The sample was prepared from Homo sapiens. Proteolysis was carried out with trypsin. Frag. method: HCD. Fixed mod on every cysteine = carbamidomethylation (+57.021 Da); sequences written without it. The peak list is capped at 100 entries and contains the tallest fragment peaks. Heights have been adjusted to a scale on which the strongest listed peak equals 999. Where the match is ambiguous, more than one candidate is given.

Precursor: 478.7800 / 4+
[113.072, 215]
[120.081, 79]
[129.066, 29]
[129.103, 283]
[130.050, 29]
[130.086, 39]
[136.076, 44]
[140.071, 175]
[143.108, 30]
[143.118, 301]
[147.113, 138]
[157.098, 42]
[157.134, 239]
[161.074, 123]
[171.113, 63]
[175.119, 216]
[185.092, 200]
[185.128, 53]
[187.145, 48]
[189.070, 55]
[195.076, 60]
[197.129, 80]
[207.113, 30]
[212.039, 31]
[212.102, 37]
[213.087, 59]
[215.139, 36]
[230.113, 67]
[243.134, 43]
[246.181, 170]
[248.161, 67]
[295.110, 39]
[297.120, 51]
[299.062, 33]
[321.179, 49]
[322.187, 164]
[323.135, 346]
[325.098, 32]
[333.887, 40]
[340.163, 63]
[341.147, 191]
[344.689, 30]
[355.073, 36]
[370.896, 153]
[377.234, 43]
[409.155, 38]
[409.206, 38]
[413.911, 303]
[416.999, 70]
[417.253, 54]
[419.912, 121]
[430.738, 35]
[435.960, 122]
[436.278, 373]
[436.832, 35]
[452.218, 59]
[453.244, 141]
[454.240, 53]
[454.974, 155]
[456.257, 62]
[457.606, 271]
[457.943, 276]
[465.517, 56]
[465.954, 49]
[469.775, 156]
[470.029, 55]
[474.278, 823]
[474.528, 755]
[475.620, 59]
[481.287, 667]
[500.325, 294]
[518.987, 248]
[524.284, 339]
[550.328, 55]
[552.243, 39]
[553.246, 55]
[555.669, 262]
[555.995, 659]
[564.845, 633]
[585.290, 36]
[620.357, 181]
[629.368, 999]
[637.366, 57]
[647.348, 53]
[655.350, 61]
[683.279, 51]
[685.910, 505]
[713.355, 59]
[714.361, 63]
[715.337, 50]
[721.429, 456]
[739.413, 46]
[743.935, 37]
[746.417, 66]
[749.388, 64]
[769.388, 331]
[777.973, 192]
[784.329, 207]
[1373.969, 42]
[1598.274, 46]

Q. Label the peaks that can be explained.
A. 143.118: int AV-CO, 157.134: int LA-CO, 171.113: int AV, 175.119: y1, 185.128: int LA, 212.102: b2-H2O, 213.087: b2-NH3, 215.139: int LE-CO, 230.113: b2, 243.134: int LE, 333.887: y8³⁺, 340.163: b3-H2O, 341.147: b3-NH3, 419.912: y10³⁺, 436.278: y7²⁺, 453.244: b4-H2O, 457.606: y11³⁺, 457.943: y11³⁺ iso1, 474.278: prec-H2O⁴⁺, 474.528: prec-NH3⁴⁺, 481.287: y12³⁺, 500.325: y8²⁺, 518.987: y13³⁺, 524.284: b5-H2O, 564.845: y9²⁺, 620.357: y10-H2O²⁺, 629.368: y10²⁺, 637.366: b6-H2O, 685.910: y11²⁺, 721.429: y12²⁺, 777.973: y13²⁺

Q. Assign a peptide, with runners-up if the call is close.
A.
#1 QTQLALEEKAVLRKER	0.99

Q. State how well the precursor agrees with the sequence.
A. The m/z calculates to 478.7798, so the error is +0.4 ppm.